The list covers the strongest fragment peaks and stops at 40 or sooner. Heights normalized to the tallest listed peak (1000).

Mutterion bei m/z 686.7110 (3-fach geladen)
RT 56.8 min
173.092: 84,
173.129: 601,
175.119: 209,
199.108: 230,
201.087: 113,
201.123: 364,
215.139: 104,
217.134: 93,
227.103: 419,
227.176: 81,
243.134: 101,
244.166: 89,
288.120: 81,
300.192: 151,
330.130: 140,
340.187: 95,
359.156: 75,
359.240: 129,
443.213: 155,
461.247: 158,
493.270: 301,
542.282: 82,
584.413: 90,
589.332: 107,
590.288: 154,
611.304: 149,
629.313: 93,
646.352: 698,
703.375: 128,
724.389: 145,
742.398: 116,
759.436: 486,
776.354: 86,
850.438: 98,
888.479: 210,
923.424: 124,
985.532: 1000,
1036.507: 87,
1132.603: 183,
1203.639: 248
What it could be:
* SIVAEELIAFPELGTEAIR | 99%
Molecular formula: C93H152N22O30; Theoretical neutral mass: 2057.1045 Da; Error: +3.3 ppm; Explained intensity: 85%; From protein: Hydro-lyase, Fe-S type, tartrate/fumarate subfamily, beta subunit (Cthe_3091, A3DK07); Protein's organism: Acetivibrio thermocellus; Precursor neutral mass: 2057.111 Da; Stretches of unproven order: S1-I2, A4-E6, T15-E16, A17-I18
Assignments:
AE-CO internal	173.092
a2	173.129
y1	175.119
PE-CO internal	199.108
AE internal	201.087
b2	201.123
EL-CO internal	215.139
PE internal	227.103
LI internal	227.176
EL internal	243.134
GTE internal	288.120
b3	300.192
AEE internal	330.130
PEL internal	340.187
GTEA internal	359.156
y3	359.240
AEEL internal	443.213
y9(2+)	493.270
y5	589.332
b6-H2O	611.304
b6	629.313
y6	646.352
b7-H2O	724.389
b7	742.398
y7	759.436
y8	888.479
y9	985.532
y10	1132.603
y11	1203.639

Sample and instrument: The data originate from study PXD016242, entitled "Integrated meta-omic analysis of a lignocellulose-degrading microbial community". Experimental condition: organism: SEM1b microbial consortium (Ruminiclostridium thermocellum, Coprothermobacter proteolyticus, Methanothermobacter thermautotrophicus and others); material: cells from culture; medium: spruce cellulose medium; time: 13 h. Digestion enzyme: trypsin. Spectra were recorded on Q Exactive using HCD fragmentation.